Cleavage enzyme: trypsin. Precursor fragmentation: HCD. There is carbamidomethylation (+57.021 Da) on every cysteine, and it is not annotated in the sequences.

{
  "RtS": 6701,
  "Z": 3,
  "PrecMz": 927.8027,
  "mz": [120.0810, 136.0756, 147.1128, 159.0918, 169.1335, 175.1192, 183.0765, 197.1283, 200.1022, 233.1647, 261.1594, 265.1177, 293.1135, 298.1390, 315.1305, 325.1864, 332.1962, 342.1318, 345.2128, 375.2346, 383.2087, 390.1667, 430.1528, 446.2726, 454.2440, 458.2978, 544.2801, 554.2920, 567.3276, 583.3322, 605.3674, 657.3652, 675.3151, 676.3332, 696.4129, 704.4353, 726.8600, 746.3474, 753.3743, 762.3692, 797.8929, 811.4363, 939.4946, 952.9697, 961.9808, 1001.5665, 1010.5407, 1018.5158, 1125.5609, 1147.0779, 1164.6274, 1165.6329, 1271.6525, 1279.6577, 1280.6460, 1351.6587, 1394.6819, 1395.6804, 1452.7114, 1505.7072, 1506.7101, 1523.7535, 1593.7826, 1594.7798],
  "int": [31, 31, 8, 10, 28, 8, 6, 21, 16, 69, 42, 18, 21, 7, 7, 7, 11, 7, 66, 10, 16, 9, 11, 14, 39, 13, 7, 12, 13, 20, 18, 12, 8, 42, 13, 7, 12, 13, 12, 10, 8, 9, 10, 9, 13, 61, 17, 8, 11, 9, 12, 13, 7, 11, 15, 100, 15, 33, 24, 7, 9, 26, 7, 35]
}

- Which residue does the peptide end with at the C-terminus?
  Arginine [R].

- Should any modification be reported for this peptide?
  No, none to report.

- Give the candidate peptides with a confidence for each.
  YEPVWAIGTGLAATPEDAQDIHASIR 0.99

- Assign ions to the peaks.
  175.1192 → y1
375.2346 → y3
446.2726 → y4
583.3322 → y5
696.4129 → y6
811.4363 → y7
939.4946 → y8
1010.5407 → y9
1125.5609 → y10
1351.6587 → y12
676.3332 → y12^2+
1452.7114 → y13
726.8600 → y13^2+
1523.7535 → y14
762.3692 → y14^2+
1594.7798 → y15
797.8929 → y15^2+
961.9808 → y19^2+
1018.5158 → y20^2+
1147.0779 → y22^2+
293.1135 → b2
390.1667 → b3
675.3151 → b5
746.3474 → b6
1505.7072 → y14-18
1506.7101 → y14-17
753.3743 → y14-18^2+
952.9697 → y19-18^2+
265.1177 → a2
169.1335 → PV-28 internal
197.1283 → PV internal
200.1022 → AQ internal
315.1305 → DAQ internal
342.1318 → PED internal
383.2087 → PVW internal
430.1528 → DAQD internal
454.2440 → PVWA internal
567.3276 → PVWAI internal
136.0756 → immonium Y
159.0918 → immonium W

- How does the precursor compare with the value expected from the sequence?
  The m/z should be 927.7996 in theory, so the error is +3.3 ppm.

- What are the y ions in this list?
  y1, y3, y4, y5, y6, y7, y8, y9, y10, y12, y13, y14, y15, y19, y20 and y22.